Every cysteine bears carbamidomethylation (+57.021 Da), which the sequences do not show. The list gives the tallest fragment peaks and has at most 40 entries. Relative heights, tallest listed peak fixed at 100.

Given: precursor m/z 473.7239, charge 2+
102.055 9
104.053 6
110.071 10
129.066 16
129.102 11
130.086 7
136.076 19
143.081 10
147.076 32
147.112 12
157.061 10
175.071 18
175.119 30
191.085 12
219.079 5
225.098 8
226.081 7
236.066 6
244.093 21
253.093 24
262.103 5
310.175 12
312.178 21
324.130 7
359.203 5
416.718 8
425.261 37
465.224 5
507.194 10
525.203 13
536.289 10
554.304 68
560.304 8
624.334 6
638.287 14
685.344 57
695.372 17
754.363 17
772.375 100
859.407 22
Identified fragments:
m/z 175.119: y(1) +R
m/z 312.178: y(2) +H
m/z 425.261: y(3) +L
m/z 554.304: y(4) +E
m/z 685.344: y(5) +M
m/z 772.375: y(6) +S
m/z 859.407: y(7) +S
m/z 175.071: b(2) +SS
m/z 262.103: b(3) +S
m/z 536.289: y(4)-H2O
m/z 754.363: y(6)-H2O
m/z 157.061: b(2)-H2O
m/z 244.093: b(3)-H2O
m/z 147.076: a(2)
m/z 191.085: internal-SM-CO
m/z 219.079: internal-SM
m/z 102.055: Imm-E
m/z 104.053: Imm-M
m/z 110.071: Imm-H
Best match: SSSMELHR
Confidence: very strong, 99%
Modified residues: none
Elemental formula: C37H63N13O14S
Precursor error: -0.6 ppm
Intensity explained: 69%
Backbone bonds with an ion: 7 of 7
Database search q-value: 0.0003
Neutral mass: 945.433 Da

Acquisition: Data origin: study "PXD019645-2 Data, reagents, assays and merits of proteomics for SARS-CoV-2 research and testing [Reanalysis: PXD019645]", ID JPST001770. The sample was digested using trypsin. Acquisition was done on Orbitrap Fusion Lumos.